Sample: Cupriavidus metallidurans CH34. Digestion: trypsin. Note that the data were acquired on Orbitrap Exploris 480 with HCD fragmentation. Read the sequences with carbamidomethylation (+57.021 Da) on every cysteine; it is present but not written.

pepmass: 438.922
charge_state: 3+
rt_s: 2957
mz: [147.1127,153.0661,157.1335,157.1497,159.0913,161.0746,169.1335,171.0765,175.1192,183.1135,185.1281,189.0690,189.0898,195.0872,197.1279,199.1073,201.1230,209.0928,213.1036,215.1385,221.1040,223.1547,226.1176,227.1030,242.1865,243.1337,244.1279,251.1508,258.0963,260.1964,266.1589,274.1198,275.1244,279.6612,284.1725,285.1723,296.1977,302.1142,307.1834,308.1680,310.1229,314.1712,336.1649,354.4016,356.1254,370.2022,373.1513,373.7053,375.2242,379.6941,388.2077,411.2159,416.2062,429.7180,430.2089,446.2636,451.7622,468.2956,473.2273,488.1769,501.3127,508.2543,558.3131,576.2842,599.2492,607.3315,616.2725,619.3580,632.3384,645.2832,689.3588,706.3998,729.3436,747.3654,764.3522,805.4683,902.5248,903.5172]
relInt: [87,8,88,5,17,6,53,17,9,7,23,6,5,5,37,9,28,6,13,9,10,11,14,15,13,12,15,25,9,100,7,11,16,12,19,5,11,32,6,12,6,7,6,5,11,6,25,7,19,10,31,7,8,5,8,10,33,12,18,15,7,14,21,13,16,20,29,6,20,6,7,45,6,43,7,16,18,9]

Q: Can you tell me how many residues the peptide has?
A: Residue count: 12.

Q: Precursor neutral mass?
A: Taking the proton mass 1.00728 off the m/z and then multiplying by 3 gives 1313.744 Da.

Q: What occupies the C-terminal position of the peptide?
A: The residue is lysine (K).

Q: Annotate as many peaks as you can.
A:
y1 147.1127
y2 284.1725
y5 607.3315
y6 706.3998
y7 805.4683
y8 902.5248
y8++ 451.7622
b2 185.1281
b3 314.1712
y2-H2O 266.1589
a2 157.1335
internal-VPV 296.1977
internal-PVVVSH 619.3580

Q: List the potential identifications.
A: ALEVPVVVSHHK (99%)

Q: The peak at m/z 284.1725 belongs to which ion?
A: m/z 284.1725: y2, the last 2 residues (HK), charge 1+.